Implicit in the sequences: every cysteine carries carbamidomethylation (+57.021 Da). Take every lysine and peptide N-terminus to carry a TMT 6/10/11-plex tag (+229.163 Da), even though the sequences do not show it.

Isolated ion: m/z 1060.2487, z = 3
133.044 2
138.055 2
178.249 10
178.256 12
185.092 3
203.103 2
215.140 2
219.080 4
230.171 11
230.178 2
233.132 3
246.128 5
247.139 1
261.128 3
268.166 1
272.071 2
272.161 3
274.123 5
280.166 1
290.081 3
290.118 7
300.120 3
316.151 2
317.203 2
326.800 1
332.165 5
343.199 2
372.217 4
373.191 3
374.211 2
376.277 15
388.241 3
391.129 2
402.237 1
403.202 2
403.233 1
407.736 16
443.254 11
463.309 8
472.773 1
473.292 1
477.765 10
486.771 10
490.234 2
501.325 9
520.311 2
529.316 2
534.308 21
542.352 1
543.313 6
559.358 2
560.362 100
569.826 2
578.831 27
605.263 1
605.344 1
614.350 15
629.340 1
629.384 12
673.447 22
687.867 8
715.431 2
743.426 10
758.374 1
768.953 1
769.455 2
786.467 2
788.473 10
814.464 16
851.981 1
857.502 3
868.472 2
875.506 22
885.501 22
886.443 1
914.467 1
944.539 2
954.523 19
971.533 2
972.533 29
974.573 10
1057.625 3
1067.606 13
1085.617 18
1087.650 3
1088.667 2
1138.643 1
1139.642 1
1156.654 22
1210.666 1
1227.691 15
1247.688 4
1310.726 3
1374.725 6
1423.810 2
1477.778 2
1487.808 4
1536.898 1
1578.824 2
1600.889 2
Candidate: SALQNAASIAAM[Oxidation]LLTTECLVSDIPSK, probability 0.99
Calculated monoisotopic mass: 3177.7031 Da
Error: +6.7 ppm
Intensity explained: 72%
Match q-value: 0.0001
Source protein: Chaperonin GroEL (groEL, B8FNT7)
Residues: 499-524
Organism: Desulfitobacterium hafniense
Observed mass: 3177.724 Da
Order not fixed by the main ion series: T16-E17
Labelled peaks: y(1) +K = 376.277, y(2) +S = 463.309, y(3) +P = 560.362, y(4) +I = 673.447, y(5) +D = 788.473, y(6) +S = 875.506, y(7) +V = 974.573, y(8) +L = 1087.650, y(9) +C = 1247.688, y(11) +TE = 1477.778, y(12) +T = 1578.824, b(1) +S = 317.203, b(2) +A = 388.241, b(3) +L = 501.325, b(4) +Q = 629.384, b(5) +N = 743.426, b(6) +A = 814.464, b(7) +A = 885.501, b(8) +S = 972.533, b(9) +I = 1085.617, b(10) +A = 1156.654, b(11) +A = 1227.691, b(12) +M[Oxidation] = 1374.725, b(13) +L = 1487.808, b(14) +L = 1600.889, y(3)-H2O = 542.352, y(6)-H2O = 857.502, b(7)-NH3 = 868.472, b(8)-H2O = 954.523, b(9)-H2O = 1067.606, b(10)-H2O = 1138.643, b(11)-NH3 = 1210.666, b(12)-CH4SO = 1310.726, b(13)-CH4SO = 1423.810, b(14)-CH4SO = 1536.898, a(5) = 715.431, a(6) = 786.467, a(8) = 944.539, a(9) = 1057.625, internal PS = 185.092, internal TT = 203.103, internal LT = 215.140, internal AM[Oxidation] = 219.080, internal M[Oxidation]L-CO = 233.132, internal CL-CO = 246.128, internal M[Oxidation]L = 261.128, internal EC-H2O = 272.071, internal ASI = 272.161, internal CL = 274.123, internal EC = 290.081, internal AAM[Oxidation] = 290.118, internal SDI = 316.151, internal AM[Oxidation]L = 332.165, internal AASI = 343.199, internal CLV = 373.191, internal M[Oxidation]LL = 374.211, internal TEC = 391.129, internal IAAM[Oxidation] = 403.202, immonium C(cam) = 133.044, cleaved tag = 230.171, b(10)-H2O isotope = 1139.642

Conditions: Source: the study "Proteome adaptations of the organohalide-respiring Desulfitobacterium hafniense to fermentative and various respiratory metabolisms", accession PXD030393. Origin (species): Desulfitobacterium hafniense DCB-2. Sample details: strain: DCB-2; material: cells; extract: OFF-Gel peptide fraction; fraction: 01. Proteins were cut into peptides with trypsin. Instrument: Orbitrap Fusion Lumos; fragmentation: HCD.